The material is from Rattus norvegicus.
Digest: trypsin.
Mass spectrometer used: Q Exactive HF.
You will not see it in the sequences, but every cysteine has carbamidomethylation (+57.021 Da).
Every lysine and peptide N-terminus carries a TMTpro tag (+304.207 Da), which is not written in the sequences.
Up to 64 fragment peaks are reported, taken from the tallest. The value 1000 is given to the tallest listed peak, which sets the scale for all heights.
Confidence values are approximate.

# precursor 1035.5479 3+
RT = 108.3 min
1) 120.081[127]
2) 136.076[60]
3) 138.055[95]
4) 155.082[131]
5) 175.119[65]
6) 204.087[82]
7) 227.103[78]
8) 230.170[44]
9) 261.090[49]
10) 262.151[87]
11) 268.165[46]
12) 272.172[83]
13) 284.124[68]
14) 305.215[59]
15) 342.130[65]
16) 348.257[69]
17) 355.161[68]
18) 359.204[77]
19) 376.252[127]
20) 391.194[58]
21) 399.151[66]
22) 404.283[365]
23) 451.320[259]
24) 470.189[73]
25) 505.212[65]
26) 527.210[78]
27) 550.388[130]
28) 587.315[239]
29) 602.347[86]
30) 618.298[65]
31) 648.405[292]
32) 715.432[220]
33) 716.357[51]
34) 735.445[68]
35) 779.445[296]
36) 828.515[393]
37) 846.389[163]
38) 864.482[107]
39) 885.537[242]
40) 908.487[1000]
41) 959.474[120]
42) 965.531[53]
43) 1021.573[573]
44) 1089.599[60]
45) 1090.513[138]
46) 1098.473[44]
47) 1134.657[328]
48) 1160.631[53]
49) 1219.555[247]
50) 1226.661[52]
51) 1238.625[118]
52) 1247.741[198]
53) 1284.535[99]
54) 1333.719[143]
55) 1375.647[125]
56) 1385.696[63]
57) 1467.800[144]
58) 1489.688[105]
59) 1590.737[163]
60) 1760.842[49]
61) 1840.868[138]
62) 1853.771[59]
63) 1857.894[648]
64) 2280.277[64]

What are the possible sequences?
1. VPFMELIIPGITNGVEMLNNMQSPR: 99%

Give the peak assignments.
{"120.081": "imm. F", "155.082": "int. PG", "175.119": "y1", "261.090": "int. ME", "268.165": "int. IPG", "272.172": "y2", "305.215": "cleaved tag", "359.204": "y3", "404.283": "b1", "505.212": "int. PFME", "618.298": "y5", "648.405": "b3", "779.445": "b4", "846.389": "y7", "908.487": "b5", "959.474": "y8", "1021.573": "b6", "1090.513": "y9", "1134.657": "b7", "1219.555": "y10", "1247.741": "b8", "1375.647": "y12", "1489.688": "y13", "1590.737": "y14", "1760.842": "y16", "1840.868": "y17-17", "1857.894": "y17"}